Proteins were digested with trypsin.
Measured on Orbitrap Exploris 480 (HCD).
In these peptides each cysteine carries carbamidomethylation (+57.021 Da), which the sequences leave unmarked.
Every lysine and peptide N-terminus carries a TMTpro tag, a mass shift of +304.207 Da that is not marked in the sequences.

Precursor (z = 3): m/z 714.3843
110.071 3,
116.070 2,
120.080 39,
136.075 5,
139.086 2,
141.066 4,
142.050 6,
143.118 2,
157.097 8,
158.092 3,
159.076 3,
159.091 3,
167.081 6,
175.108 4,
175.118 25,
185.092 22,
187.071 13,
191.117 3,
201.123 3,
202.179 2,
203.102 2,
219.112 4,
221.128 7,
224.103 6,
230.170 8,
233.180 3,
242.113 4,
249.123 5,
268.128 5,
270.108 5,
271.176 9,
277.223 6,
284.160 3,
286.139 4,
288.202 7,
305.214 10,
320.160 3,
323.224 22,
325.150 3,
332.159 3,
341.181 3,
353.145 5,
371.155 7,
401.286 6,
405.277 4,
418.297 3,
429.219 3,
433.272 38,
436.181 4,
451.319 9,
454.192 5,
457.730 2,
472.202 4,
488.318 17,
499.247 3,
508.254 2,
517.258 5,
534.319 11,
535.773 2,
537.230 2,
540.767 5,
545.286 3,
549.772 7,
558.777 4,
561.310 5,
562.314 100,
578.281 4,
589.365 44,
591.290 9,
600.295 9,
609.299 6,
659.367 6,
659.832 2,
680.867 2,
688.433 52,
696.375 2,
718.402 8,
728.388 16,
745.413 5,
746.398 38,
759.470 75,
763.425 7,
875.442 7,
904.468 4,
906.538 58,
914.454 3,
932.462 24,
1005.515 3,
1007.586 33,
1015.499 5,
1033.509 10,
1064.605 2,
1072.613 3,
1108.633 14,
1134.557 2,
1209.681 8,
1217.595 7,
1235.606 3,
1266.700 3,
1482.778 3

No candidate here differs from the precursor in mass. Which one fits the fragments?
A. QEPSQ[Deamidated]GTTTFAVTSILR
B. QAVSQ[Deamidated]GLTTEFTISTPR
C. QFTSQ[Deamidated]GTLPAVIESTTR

Option A. The b and y ions that match come to 22 for A, 2 for B and 2 for C.

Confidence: high, 99%
Peak labels:
* 562.314 = b2
* 759.470 = y7
* 906.538 = y8
* 688.433 = y6
* 589.365 = y5
* 120.080 = imm(F)
* 746.398 = b4
* 433.272 = b1
* 1007.586 = y9
* 175.118 = y1
* 932.462 = b6
* 185.092 = internal-PS
* 488.318 = y4
* 728.388 = b4-H2O
* 1108.633 = y10
* 187.071 = internal-Q[Deamidated]G
* 534.319 = a2
* 1033.509 = b7
* 305.214 = cleaved tag
* 271.176 = y2-NH3
* 1209.681 = y11
* 718.402 = a4
* 157.097 = internal-PS-CO
* 221.128 = internal-TF-CO
* 288.202 = y2
* 875.442 = b5
* 1217.595 = b9-H2O
* 371.155 = internal-PSQ[Deamidated]G
* 167.081 = internal-PS-H2O
* 659.367 = b3
* 401.286 = y3
* 1015.499 = b7-H2O
* 249.123 = internal-TF
* 219.112 = internal-FA
* 141.066 = internal-GT-H2O
* 472.202 = internal-PSQ[Deamidated]GT
* 405.277 = a1
* 175.108 = internal-TT-CO
* 904.468 = a6
* 545.286 = b2-NH3
* 914.454 = b6-H2O
* 201.123 = internal-VT
* 1235.606 = b9
* 159.076 = internal-GT
* 191.117 = internal-FA-CO
* 158.092 = y1-NH3
* 1266.700 = y12
* 1482.778 = y14
* 320.160 = internal-TFA
* 1005.515 = a7
* 203.102 = internal-TT
* 1134.557 = b8